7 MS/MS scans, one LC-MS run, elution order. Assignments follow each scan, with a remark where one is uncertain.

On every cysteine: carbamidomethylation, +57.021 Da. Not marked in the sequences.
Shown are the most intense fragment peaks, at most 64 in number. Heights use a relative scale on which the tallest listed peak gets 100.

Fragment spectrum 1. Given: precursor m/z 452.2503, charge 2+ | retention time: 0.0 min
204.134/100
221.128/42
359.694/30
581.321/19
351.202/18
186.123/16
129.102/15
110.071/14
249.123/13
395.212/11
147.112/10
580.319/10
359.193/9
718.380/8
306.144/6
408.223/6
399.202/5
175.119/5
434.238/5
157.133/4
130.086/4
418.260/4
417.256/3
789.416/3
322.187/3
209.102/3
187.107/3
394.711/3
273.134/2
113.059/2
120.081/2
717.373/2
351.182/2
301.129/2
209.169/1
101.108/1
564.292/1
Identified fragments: no ion series assigned
Suggested sequence: no confident match

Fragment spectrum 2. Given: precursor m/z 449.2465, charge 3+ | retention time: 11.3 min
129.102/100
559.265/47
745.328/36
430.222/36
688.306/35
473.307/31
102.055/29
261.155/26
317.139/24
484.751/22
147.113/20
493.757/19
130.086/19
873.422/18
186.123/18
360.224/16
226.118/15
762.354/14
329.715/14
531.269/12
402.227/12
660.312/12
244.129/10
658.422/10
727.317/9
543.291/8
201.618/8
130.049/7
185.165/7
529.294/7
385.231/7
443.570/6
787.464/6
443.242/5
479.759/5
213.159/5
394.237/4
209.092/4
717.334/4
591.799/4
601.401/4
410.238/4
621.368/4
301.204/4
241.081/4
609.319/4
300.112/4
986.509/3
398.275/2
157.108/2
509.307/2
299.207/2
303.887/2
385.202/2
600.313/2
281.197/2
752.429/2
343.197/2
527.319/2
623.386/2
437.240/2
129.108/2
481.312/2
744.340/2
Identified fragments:
mz,ion
147.113,y1
261.155,y2
360.224,y3
473.307,y4
601.401,y5
301.204,y5^2
658.422,y6
329.715,y6^2
787.464,y7
394.237,y7^2
317.139,b2
430.222,b3
559.265,b4
688.306,b5
745.328,b6
873.422,b7
986.509,b8
493.757,b8^2
543.291,b9^2
600.313,b10^2
129.102,y1-18
130.086,y1-17
244.129,y2-17
343.197,y3-17
385.231,y7-18^2
300.112,b2-17
727.317,b6-18
484.751,b8-18^2
591.799,b10-17^2
402.227,a3
531.269,a4
660.312,a5
717.334,a6
443.242,parent-18^3
443.570,parent-17^3
185.165,internal LV-28
186.123,internal GK
213.159,internal LV
299.207,internal GKL
398.275,internal GKLV
102.055,immonium E
Suggested sequence: RCLEEGKLVNK (99%)
Intensity explained: 87%
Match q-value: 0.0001
Organism: Homo sapiens

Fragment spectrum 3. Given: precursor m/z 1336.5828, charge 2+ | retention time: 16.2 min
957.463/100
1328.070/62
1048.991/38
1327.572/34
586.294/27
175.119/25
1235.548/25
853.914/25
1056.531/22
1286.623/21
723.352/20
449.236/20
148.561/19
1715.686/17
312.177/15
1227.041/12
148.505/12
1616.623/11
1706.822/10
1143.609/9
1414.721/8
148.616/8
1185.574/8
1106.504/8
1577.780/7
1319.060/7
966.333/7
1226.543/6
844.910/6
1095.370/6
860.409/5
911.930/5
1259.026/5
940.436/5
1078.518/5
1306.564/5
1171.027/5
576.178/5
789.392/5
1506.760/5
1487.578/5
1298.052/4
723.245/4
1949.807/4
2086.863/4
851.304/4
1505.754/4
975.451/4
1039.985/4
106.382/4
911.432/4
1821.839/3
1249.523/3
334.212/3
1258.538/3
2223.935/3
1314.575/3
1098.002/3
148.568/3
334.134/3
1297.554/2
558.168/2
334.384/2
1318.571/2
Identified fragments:
mz,ion
175.119,y1
312.177,y2
449.236,y3
586.294,y4
723.352,y5
860.409,y6
957.463,y7
1056.531,y8
1185.574,y9
1286.623,y10
1414.721,y11
1577.780,y12
789.392,y12^2
1706.822,y13
853.914,y13^2
1821.839,y14
911.432,y14^2
975.451,y15^2
1048.991,y16^2
1106.504,y17^2
1171.027,y18^2
1235.548,y19^2
576.178,b5
723.245,b6
851.304,b7
966.333,b8
1095.370,b9
1487.578,b12
1616.623,b13
1715.686,b14
1949.807,b16
2086.863,b17
2223.935,b18
1249.523,b20^2
940.436,y7-17
844.910,y13-18^2
1039.985,y16-18^2
1226.543,y19-18^2
1227.041,y19-17^2
558.168,b5-18
1327.572,parent-18^2
1328.070,parent-17^2
911.930,y14^2 M+1
Suggested sequence: SDEEDFQDEYKTEVPHHHHHR (99%)
Intensity explained: 85%
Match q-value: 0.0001
Organism: Homo sapiens

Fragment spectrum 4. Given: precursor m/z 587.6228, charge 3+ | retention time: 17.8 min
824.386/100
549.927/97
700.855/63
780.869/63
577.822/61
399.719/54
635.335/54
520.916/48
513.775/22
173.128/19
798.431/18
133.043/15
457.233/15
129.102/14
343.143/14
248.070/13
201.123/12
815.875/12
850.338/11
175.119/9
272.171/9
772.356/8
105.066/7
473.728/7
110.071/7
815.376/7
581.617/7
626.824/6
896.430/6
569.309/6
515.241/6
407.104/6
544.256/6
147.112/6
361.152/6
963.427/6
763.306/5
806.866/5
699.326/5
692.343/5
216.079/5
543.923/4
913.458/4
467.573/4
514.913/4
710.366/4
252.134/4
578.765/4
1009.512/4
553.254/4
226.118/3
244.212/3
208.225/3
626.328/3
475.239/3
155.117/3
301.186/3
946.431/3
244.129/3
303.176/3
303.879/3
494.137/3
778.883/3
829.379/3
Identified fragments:
mz,ion
175.119,y1
272.171,y2
798.431,y8
399.719,y8^2
913.458,y9
457.233,y9^2
513.775,y10^2
577.822,y11^2
635.335,y12^2
700.855,y13^2
467.573,y13^3
780.869,y14^2
520.916,y14^3
824.386,y15^2
549.927,y15^3
201.123,b2
361.152,b3
963.427,b8
710.366,y7-17
896.430,y9-17
1009.512,y10-17
569.309,y11-17^2
626.328,y12-18^2
626.824,y12-17^2
692.343,y13-17^2
772.356,y14-17^2
815.376,y15-18^2
815.875,y15-17^2
343.143,b3-18
173.128,a2
581.617,parent-18^3
244.129,internal DK
248.070,internal SC
407.104,internal CMD
494.137,internal SCMD
133.043,immonium C(cam)
Suggested sequence: ISCMDKLDAGGGQRPR (99%)
Intensity explained: 85%
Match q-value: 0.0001
Organism: Homo sapiens

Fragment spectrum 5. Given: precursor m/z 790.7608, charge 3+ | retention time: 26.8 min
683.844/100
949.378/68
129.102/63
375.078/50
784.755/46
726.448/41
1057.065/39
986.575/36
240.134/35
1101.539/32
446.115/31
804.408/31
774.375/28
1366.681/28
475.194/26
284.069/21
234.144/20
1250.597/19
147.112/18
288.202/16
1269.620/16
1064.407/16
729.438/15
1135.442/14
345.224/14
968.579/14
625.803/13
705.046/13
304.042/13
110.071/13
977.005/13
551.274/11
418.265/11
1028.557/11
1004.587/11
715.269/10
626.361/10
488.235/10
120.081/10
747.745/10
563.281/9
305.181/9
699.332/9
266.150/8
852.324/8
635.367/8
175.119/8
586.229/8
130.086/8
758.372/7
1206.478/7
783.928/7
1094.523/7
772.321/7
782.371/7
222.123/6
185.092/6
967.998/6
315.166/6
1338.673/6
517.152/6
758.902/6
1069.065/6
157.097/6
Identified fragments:
mz,ion
147.112,y1
234.144,y2
305.181,y3
418.265,y4
804.408,y8
1101.539,y11
551.274,y11^2
1269.620,y13
1366.681,y14
683.844,y14^2
1028.557,y20^2
1057.065,y21^2
705.046,y21^3
747.745,y22^3
315.166,b3
1004.587,b9
635.367,b12^2
783.928,b15^2
977.005,b19^2
1069.065,b21^2
129.102,y1-18
130.086,y1-17
240.134,b2-18
986.575,b9-18
967.998,b19-18^2
784.755,parent-18^3
157.097,internal PS-28
185.092,internal PS
266.150,internal PPA
563.281,internal PPAPAE
110.071,immonium H
Suggested sequence: EKGPTLLKHPPAPAEPSSDLASK (99%)
Intensity explained: 54%
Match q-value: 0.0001
Organism: Homo sapiens

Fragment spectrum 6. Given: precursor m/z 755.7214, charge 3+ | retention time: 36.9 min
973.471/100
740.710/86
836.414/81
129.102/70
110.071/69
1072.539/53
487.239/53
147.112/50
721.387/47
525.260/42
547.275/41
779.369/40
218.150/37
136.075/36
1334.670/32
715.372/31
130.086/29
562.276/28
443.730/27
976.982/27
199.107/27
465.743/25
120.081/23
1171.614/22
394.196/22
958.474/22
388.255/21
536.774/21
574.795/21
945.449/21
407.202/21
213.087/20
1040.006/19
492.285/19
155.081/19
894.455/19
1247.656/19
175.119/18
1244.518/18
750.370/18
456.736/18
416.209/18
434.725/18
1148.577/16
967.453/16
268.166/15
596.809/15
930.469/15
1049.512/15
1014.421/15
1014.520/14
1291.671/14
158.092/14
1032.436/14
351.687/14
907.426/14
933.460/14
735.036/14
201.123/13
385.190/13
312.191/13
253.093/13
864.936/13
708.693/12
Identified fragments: no ion series assigned
Suggested sequence: unassigned

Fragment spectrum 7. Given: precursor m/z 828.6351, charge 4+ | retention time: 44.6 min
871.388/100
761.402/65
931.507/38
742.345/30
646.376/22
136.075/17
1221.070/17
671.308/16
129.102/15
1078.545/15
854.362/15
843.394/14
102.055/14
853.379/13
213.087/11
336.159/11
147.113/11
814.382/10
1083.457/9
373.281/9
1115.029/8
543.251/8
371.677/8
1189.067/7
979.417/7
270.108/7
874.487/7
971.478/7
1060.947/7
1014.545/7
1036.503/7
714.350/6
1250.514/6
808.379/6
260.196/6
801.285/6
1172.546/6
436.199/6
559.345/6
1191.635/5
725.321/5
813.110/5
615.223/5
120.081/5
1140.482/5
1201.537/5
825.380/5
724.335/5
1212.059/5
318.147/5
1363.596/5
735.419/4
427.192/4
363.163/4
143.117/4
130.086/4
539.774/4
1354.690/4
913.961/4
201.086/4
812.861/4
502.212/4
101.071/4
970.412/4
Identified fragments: no ion series assigned
Suggested sequence: unknown

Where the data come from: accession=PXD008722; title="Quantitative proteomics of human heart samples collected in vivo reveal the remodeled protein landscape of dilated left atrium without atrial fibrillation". Sample origin: Homo sapiens. Sample conditions: material: right atrium biopsy; clinical group: mitral valve regurgitation; fraction: 9. Enzymatic digestion was performed using trypsin. The fragmentation method was HCD, and the measurements were made on Q Exactive.